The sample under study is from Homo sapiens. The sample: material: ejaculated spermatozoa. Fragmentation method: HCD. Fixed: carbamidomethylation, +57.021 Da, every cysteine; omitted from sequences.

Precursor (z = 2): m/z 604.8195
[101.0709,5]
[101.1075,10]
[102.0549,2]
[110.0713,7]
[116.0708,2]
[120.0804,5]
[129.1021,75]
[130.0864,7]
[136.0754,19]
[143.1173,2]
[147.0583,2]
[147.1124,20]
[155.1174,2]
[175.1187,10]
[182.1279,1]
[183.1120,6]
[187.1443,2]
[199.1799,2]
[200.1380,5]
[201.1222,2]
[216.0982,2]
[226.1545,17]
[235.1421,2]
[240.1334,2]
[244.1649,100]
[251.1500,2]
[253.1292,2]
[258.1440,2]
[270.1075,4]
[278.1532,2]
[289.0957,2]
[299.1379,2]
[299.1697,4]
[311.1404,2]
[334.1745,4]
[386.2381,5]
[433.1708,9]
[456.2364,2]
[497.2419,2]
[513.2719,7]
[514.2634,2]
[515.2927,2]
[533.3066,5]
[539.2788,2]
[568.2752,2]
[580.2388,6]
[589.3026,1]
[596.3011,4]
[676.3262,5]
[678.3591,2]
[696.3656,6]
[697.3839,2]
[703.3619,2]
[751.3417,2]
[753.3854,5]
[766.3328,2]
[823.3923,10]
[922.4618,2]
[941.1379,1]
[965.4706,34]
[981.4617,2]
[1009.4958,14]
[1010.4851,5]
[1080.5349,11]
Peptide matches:
1. KASVFYGPDPK, 0.99
PTMs: none
Chemical formula: C57H85N13O16
Theoretical neutral mass: 1207.6237 Da
Error: +0.6 ppm
From protein: Inactive serine protease 54 (PRSS54, Q6PEW0)
Species: Homo sapiens
Neutral mass: 1207.624 Da
Residues the ladder does not order: P8-D9
Annotated peaks: 101.1075: a1 | 120.0804: Imm-F | 129.1021: y1-H2O | 130.0864: y1-NH3 | 136.0754: Imm-Y | 147.1124: y1 | 182.1279: b2-H2O | 183.1120: b2-NH3 | 200.1380: b2 | 226.1545: y2-H2O | 240.1334: internal ASV-H2O | 244.1649: y2 | 258.1440: internal ASV | 270.1075: internal GPD | 311.1404: internal FY | 334.1745: internal SVF | 386.2381: b4 | 433.1708: internal YGPD | 456.2364: y4 | 513.2719: y5 | 515.2927: b5-H2O | 533.3066: b5 | 596.3011: precursor-NH3²⁺ | 676.3262: y6 | 678.3591: b6-H2O | 696.3656: b6 | 753.3854: b7 | 823.3923: y7 | 922.4618: y8 | 965.4706: b9 | 1009.4958: y9 | 1080.5349: y10